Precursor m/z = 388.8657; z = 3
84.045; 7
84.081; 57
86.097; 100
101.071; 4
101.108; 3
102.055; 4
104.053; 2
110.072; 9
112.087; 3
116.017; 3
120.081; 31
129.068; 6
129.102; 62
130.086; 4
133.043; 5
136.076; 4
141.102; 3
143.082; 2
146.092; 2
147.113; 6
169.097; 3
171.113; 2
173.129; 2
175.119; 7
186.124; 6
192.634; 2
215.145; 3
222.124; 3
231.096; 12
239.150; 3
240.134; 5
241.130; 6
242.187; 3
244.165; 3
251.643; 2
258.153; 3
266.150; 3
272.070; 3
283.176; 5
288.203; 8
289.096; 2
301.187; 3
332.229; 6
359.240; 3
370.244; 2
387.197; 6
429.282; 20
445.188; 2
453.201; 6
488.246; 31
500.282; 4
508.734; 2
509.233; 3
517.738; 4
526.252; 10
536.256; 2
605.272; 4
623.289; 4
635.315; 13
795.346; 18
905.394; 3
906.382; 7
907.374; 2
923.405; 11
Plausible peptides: {"LKQC[+57.0215]FTRPD": "secure"}
Precursor error: -0.4 ppm
Cleavages seen: 7 of 8
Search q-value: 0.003
Precursor neutral mass: 1163.575 Da
Peptide ends: one end was not made by the enzyme
Residues the ladder does not order: P8-D9
Annotation:
- imm(Q-NH3), 84.05
- imm(K-NH3), 84.08
- imm(L/I), 86.10
- imm(Q), 101.07
- imm(K), 101.11
- imm(R-NH3), 112.09
- imm(F), 120.08
- imm(C(cam)), 133.04
- y2, 231.10
- b2, 242.19
- internal-QC[+57.0215], 289.10
- b3, 370.24
- y3, 387.20
- y7-H2O 2+, 453.20
- y4, 488.25
- y8-NH3 2+, 517.74
- y8 2+, 526.25
- y5, 635.32
- y6, 795.35
- y7-H2O, 905.39
- y7-NH3, 906.38
- y7, 923.41

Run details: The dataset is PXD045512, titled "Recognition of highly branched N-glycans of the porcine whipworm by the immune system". Organism: Trichuris suis. The digest was prepared with trypsin. Acquisition instrument: Q Exactive.